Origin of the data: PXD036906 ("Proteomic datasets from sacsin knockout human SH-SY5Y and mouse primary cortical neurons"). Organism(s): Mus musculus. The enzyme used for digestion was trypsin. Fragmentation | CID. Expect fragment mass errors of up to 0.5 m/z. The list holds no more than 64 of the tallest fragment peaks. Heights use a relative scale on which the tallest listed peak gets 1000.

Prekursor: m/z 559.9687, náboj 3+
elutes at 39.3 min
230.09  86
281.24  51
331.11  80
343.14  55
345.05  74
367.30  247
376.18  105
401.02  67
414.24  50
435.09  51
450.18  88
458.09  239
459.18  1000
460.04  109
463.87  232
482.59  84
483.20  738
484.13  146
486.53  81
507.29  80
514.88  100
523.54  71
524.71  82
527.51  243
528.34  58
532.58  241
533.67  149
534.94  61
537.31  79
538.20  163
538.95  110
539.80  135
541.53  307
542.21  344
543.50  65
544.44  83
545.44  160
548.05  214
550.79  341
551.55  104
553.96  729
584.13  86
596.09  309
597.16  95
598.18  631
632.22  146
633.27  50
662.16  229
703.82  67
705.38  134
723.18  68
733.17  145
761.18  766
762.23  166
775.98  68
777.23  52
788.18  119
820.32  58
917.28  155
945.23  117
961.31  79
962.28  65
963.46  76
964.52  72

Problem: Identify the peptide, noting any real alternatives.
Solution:
* [+229.1629]-SFPAEPSHLPNPR 99%

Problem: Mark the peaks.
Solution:
483.20 → y4
596.09 → y5
733.17 → y6
820.32 → y7
917.28 → y8
459.18 → y8^2
523.54 → y9^2
632.22 → b4
761.18 → b5
945.23 → b7
542.21 → b8^2
598.18 → b9^2
703.82 → b11^2
450.18 → y8-H2O^2
532.58 → b8-H2O^2
553.96 → prec-H2O^3
484.13 → y4 isotope
597.16 → y5 isotope
633.27 → b4 isotope
762.23 → b5 isotope

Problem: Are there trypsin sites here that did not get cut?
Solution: There are none.